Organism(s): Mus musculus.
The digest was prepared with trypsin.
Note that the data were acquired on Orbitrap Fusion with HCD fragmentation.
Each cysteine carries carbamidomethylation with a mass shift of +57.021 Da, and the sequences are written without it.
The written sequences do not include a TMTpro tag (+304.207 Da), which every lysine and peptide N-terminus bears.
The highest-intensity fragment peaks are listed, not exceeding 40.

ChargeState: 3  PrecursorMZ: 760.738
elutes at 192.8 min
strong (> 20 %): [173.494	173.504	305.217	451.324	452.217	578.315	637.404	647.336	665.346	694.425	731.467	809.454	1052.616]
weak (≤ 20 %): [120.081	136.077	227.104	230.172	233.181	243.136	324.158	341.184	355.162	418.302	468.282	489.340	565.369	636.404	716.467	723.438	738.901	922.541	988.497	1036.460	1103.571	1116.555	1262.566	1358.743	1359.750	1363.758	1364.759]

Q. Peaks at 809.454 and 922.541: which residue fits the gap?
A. The gap is 113.087, which matches leucine or isoleucine (L/I), residue mass 113.084.

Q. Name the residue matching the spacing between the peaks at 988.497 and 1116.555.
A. They sit 128.058 apart, and that matches glutamine (Q) (residue mass 128.059).

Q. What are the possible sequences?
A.
1. DSASPPEQLELDGWK (very strong)

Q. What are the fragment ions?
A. cleaved tag (305.217); PPE internal (324.158); PEQ internal (355.162); y1 (451.324); PPEQ internal (452.217); b3 (578.315); y2 (637.404); b4-H2O (647.336); b4 (665.346); y3 (694.425); y4 (809.454); y5 (922.541); b7 (988.497); b8 (1116.555)

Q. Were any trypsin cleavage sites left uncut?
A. No missed cleavages.